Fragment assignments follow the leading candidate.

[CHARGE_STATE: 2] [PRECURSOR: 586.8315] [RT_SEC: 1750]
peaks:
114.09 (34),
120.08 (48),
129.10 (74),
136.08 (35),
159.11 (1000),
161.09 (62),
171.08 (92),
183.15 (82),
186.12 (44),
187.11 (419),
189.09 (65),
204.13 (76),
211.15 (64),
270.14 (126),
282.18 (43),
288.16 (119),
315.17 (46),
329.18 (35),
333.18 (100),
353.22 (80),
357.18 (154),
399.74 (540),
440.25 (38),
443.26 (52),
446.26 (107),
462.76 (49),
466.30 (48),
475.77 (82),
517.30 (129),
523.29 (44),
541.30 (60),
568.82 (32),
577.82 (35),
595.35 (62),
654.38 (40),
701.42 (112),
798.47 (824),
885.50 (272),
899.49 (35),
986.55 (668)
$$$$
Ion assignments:
| m/z | ion |
|---|---|
| 159.11 | a(2) |
| 798.47 | y(8) |
| 986.55 | y(10) |
| 399.74 | y(8)²⁺ |
| 187.11 | b(2) |
| 885.50 | y(9) |
| 357.18 | b(4)-H2O |
| 517.30 | y(5) |
| 270.14 | b(3)-H2O |
| 288.16 | b(3) |
| 701.42 | y(7) |
| 446.26 | y(4) |
| 333.18 | y(3) |
| 171.08 | internal-TS-H2O |
| 183.15 | internal-PI-CO |
| 353.22 | internal-PIAA |
| 204.13 | y(2) |
| 129.10 | y(1)-H2O |
| 189.09 | internal-TS |
| 211.15 | internal-PI |
| 161.09 | internal-TS-CO |
| 595.35 | internal-PIAAIE |
| 443.26 | y(9)²⁺ |
| 466.30 | internal-PIAAI |
| 315.17 | y(3)-H2O |
| 186.12 | y(2)-H2O |
| 282.18 | internal-PIA |
| 577.82 | parent-H2O²⁺ |
ID: SVTSPIAAIEGK (prob. 99%)
Mods: none; Chemical formula: C51H89N13O18; Backbone bonds with an ion: 8 of 11; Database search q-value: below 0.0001; Neutral mass: 1171.648 Da; Order not shown by the fragments: S1-V2, I6-A7, G11-K12

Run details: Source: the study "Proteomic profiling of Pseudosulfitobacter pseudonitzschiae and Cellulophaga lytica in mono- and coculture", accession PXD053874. Species in the dataset: Cellulophaga lytica and Pseudosulfitobacter pseudonitzschiae. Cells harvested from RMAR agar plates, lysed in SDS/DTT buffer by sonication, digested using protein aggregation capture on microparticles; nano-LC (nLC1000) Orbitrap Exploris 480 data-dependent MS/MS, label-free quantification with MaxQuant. Sample conditions: material: cells from agar colonies; medium: RMAR agar (1.2% agar). The digestion used trypsin. Measured on Orbitrap Exploris 480 (HCD).